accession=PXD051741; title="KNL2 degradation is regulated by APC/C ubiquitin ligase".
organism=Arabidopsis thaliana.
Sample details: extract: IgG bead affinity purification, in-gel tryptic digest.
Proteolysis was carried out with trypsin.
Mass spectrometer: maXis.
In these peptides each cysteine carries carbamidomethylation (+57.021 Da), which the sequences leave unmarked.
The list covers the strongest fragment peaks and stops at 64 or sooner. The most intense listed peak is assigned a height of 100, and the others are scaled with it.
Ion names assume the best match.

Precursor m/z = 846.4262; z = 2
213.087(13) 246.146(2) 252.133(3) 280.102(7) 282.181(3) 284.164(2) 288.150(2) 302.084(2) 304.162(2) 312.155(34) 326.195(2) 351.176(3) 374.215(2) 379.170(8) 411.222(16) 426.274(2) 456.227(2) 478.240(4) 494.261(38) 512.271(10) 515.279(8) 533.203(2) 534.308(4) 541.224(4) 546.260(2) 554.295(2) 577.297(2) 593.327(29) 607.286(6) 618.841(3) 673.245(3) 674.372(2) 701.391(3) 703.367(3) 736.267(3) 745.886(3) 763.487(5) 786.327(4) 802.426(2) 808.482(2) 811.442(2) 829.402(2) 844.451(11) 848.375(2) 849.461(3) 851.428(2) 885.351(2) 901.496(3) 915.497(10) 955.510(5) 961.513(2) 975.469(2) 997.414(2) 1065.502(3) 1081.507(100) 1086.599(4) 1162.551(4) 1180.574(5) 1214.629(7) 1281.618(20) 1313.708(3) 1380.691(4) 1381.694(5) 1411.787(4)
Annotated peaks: 1081.507 -> y9, 494.261 -> b5-H2O, 312.155 -> b3, 593.327 -> b6-H2O, 1281.618 -> y11, 411.222 -> b4, 213.087 -> b2, 512.271 -> b5, 1180.574 -> y10, 1381.694 -> y12+i, 1380.691 -> y12, 284.164 -> a3, 374.215 -> y3
Proposed peptides:
#1 (+26)-DAVVTVPAYFNDAQR - tentative, 40%
Measured neutral mass: 1690.838 Da